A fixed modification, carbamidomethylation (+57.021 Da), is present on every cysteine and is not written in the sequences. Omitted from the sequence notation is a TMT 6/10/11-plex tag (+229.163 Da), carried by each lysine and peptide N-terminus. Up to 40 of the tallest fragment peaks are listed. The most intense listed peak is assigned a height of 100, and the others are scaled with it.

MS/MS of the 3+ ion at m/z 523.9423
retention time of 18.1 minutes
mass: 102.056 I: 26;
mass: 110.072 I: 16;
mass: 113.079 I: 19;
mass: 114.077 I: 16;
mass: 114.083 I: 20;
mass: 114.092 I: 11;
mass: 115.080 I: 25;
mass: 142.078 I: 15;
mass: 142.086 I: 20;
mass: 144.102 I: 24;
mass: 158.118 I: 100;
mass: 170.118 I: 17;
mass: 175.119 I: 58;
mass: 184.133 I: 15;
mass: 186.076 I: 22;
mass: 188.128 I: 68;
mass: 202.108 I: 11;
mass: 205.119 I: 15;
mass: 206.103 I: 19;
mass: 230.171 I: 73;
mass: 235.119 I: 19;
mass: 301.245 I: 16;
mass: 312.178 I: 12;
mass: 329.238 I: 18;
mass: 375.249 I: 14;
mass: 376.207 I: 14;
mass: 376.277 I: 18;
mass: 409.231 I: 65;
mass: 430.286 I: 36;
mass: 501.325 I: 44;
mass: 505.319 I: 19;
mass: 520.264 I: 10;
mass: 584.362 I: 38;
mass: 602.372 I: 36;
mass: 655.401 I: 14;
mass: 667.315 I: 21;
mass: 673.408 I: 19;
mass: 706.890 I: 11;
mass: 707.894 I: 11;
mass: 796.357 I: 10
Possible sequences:
1. VTATATEEEPHR, 99%
PTMs: only the fixed ones
Molecular formula: C63[13C]4H109N18[15N]O24
Calculated monoisotopic mass: 1568.7997 Da
Matched intensity: 53%
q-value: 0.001
Protein match: SH2 domain-containing adapter protein E (She, Q8BSD5)
Protein positions: 121-132
Organism: Mus musculus
Neutral mass: 1568.805 Da
Residues whose order the peaks leave open: none
Peak annotations:
102.056,immonium E
110.072,immonium H
175.119,y1
205.119,y3(2+)
230.171,tag ion
235.119,internal PH
301.245,a1
312.178,y2
329.238,b1
409.231,y3
430.286,b2
501.325,b3
520.264,y4-18
584.362,b4-18
602.372,b4
655.401,b5-18
667.315,y5
673.408,b5
796.357,y6

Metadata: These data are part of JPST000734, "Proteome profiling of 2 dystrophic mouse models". The sample is from Mus musculus. Muscle cryosections lysed in SDS, filter-aided digestion with trypsin, TMT10plex labelling, IPG-IEF pH 3.7-4.9 peptide fractionation; nanoLC C18 with DMSO/formic acid gradient, Q Exactive data-dependent top-5 HCD. Proteins were proteolysed with trypsin. Run on Q Exactive, fragmented with HCD.